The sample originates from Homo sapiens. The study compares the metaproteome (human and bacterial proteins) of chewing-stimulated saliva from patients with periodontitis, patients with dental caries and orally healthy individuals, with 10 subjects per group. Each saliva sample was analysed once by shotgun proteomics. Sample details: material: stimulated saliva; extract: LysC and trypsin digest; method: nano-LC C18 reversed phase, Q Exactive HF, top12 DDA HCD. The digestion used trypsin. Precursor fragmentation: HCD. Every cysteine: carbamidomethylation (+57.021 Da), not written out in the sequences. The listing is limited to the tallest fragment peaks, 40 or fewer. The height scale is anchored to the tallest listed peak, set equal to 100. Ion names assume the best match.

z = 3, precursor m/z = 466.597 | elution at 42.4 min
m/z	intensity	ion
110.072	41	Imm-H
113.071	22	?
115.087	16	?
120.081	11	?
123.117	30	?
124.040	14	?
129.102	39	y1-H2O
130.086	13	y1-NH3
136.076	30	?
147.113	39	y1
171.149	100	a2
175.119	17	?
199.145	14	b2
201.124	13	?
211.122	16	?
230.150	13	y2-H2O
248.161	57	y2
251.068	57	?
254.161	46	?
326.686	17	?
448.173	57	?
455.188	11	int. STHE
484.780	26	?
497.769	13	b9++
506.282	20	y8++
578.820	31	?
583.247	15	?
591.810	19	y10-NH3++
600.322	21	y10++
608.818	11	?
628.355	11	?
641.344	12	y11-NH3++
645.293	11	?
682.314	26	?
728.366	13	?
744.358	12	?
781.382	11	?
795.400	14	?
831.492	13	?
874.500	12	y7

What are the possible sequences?
* VVSTHEQ[Deamidated]VLRTK (0.95)
* VVSTHEQVLR[Deamidated]TK (0.05)

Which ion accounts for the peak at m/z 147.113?
Identity of m/z 147.113: y1 - the last residue (K), charge 1+.